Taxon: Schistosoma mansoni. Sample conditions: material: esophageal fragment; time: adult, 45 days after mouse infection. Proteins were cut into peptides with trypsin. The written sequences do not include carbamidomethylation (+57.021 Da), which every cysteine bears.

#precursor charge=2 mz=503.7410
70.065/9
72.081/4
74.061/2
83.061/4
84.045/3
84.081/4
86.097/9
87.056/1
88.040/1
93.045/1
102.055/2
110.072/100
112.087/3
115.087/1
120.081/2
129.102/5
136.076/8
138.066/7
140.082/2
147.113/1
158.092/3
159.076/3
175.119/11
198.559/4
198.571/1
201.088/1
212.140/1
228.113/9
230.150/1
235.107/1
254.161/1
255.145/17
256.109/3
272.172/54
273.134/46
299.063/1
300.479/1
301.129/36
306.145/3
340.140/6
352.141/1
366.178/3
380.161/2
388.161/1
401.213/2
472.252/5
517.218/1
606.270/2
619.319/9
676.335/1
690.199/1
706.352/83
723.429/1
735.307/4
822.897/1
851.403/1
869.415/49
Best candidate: HYSFAEPR
Estimated probability: 0.99
Mods: none | Calculated mass: 1005.4668 Da | Error: +0.6 ppm | Cleavages seen: 7 of 7 | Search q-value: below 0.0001 | Measured neutral mass: 1005.467 Da | Residues the ladder does not order: none
Peak annotations:
| m/z | ion |
|---|---|
| 175.119 | y1 |
| 272.172 | y2 |
| 401.213 | y3 |
| 472.252 | y4 |
| 619.319 | y5 |
| 706.352 | y6 |
| 869.415 | y7 |
| 301.129 | b2 |
| 388.161 | b3 |
| 606.270 | b5 |
| 735.307 | b6 |
| 158.092 | y1-NH3 |
| 254.161 | y2-H2O |
| 255.145 | y2-NH3 |
| 228.113 | y4-NH3++ |
| 851.403 | y7-H2O |
| 517.218 | b4-H2O |
| 273.134 | a2 |
| 201.088 | internal-AE |
| 235.107 | internal-SF |
| 306.145 | internal-SFA |
| 70.065 | imm P |
| 84.045 | imm E-H2O |
| 102.055 | imm E |
| 110.072 | imm H |
| 112.087 | imm R-NH3 |
| 120.081 | imm F |
| 136.076 | imm Y |